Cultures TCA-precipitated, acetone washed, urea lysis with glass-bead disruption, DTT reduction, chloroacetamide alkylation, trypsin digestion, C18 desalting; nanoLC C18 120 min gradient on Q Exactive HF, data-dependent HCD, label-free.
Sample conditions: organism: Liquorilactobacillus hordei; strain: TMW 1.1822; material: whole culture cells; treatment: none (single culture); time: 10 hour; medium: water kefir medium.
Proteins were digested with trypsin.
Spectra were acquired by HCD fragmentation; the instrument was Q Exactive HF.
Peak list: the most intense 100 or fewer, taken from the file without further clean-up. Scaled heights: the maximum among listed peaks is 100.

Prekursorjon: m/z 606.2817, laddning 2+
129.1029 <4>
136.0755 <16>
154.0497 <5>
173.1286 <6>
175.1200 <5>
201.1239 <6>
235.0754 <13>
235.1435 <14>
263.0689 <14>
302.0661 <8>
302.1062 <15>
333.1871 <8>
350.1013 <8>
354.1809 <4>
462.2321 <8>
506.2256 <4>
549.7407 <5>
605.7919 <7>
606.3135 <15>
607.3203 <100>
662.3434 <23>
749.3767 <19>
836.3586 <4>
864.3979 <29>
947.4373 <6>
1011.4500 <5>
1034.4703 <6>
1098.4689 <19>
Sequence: ISM[+15.9949]DSSIEGTR [99%]
PTMs: oxidation on M3
Molecular formula: C47H82N14O21S
Theoretical neutral mass: 1210.5500 Da
Matched intensity: 49%
Backbone bonds with an ion: 8 of 10
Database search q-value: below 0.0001
Neutral mass: 1210.549 Da
Order taken from the database: S6-I7, G9-T10
Annotation:
m/z 864.40: y8
m/z 662.34: y6
m/z 1098.47: y10
m/z 749.38: y7
m/z 263.07: int(M[+15.9949]D)
m/z 235.08: int(SM[+15.9949])
m/z 333.19: y3
m/z 462.23: y4
m/z 350.10: int(SM[+15.9949]D)
m/z 947.44: y9-CH4SO
m/z 1034.47: y10-CH4SO
m/z 173.13: a2
m/z 201.12: b2
m/z 175.12: y1
m/z 1011.45: y9
m/z 549.74: y10++
m/z 506.23: y9++